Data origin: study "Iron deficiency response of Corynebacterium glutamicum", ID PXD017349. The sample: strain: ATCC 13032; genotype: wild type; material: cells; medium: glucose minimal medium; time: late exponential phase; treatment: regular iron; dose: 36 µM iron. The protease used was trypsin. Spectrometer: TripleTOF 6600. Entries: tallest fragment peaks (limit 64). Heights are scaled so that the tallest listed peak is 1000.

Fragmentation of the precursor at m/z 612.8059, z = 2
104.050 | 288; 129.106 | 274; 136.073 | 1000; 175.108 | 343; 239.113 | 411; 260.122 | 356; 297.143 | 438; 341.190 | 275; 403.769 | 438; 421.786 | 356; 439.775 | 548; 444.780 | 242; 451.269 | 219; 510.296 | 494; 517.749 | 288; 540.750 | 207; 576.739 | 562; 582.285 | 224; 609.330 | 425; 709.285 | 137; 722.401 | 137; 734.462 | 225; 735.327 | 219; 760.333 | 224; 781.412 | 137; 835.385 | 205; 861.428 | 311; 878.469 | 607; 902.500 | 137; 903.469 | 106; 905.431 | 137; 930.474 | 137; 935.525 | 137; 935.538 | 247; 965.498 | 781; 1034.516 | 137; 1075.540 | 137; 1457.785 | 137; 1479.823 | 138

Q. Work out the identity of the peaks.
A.
136.073 → immonium Y
965.498 → y9
878.469 → y8
609.330 → y5
260.122 → int TGT
861.428 → y8-17
104.050 → immonium M
451.269 → y3
781.412 → y7
1075.540 → y10-18

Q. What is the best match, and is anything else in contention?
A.
1. MQSPATGTYIR (99%)

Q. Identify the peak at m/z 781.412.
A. Identity of m/z 781.412: y7 - the last 7 residues (ATGTYIR), charge 1+.